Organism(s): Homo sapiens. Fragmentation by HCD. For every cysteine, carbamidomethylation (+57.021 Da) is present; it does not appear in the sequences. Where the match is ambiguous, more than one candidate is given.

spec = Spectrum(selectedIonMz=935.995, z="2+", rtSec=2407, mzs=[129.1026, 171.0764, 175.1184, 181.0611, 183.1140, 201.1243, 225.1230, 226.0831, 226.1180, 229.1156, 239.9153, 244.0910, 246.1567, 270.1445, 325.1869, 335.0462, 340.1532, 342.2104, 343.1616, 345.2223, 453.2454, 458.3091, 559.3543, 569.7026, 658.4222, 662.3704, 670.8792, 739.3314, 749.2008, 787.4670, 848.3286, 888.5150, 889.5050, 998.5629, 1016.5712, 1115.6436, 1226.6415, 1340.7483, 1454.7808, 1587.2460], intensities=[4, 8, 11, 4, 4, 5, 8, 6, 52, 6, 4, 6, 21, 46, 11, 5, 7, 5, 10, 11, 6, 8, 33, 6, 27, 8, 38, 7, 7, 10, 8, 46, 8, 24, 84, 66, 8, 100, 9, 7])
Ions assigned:
1340.7483: y12
1016.5712: y9
1115.6436: y10
226.1180: internal PQ
888.5150: y8
270.1445: b3-H2O
670.8792: y12++
559.3543: y5
658.4222: y6
998.5629: y9-H2O
246.1567: y2
175.1184: y1
325.1869: internal PQV
345.2223: y3
343.1616: internal VEN
787.4670: y7
1454.7808: y13
458.3091: y4
662.3704: y12-NH3++
171.0764: b2-H2O
739.3314: b7-NH3
229.1156: internal VE
244.0910: internal EN
226.0831: internal EN-H2O
453.2454: internal PQVQ
201.1243: internal TV
183.1140: internal TV-H2O
Top candidate: STVENPQVQTEVTLVAR [99%]
Modified residues: none
Organism: Homo sapiens
Neutral mass: 1869.975 Da